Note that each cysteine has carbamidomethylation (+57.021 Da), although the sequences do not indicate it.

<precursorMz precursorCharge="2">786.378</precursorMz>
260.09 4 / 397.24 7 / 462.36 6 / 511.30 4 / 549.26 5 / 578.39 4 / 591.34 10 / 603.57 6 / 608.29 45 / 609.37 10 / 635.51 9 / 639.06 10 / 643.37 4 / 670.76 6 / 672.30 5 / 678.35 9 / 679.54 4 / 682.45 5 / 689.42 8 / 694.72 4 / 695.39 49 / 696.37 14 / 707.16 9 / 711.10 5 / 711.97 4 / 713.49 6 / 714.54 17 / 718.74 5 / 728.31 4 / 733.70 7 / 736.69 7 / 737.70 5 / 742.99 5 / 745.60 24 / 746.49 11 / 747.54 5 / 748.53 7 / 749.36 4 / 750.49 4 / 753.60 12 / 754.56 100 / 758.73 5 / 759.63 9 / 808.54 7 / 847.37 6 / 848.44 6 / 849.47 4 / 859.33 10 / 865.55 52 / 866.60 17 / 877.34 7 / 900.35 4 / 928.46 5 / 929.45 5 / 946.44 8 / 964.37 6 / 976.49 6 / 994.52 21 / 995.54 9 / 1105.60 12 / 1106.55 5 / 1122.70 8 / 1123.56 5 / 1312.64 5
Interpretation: SGSAM(ox)QEGLSPNHLK
Certainty: near certain
PTMs: oxidation on M5 | Theoretical neutral mass: 1570.7410 Da | Explained intensity: 57% | Source protein: Prospero homeobox protein 1 (PROX1, Q92786) | Residues: 572-586 | Precursor neutral mass: 1570.741 Da | Specificity: one end was not made by the enzyme | Order taken from the database: S3-A4, L14-K15
Peak labels: 865.55: y8 | 695.39: y6 | 608.29: y5 | 994.52: y9 | 714.54: y13(2+) | 866.60: y8 iso1 | 696.37: y6 iso1 | 1105.60: y10-NH3 | 591.34: y5-NH3 | 609.37: y5 iso1 | 859.33: b9-H2O | 707.16: b7 | 995.54: y9 iso1 | 635.51: y11(2+) | 678.35: y6-NH3 | 689.42: b7-H2O | 946.44: b10-H2O | 1122.70: y10 | 397.24: y3 | 808.54: y7 | 877.34: b9 | 976.49: y9-H2O | 847.37: y8-H2O | 964.37: b10 | 1123.56: y10 iso1 | 742.99: y14(2+) | 1106.55: y10-NH3 iso1 | 1312.64: b13 | 679.54: y6-NH3 iso1 | 260.09: y2 | 578.39: b6 | 511.30: y4

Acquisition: The sample derives from Homo sapiens. The sample: strain: HEK293 Flp-In T-REx; material: cells; genotype: tetracycline-inducible BirA*-glucocorticoid receptor (wild type GR); treatment: vehicle (ethanol); time: 2 h; temperature: 37 °C (no heat shock); extract: SUMO2/3 immunoprecipitation. Protease for the digest: trypsin. Setup: LTQ Orbitrap Elite, CID. Fragment m/z values are accurate only to about 0.5.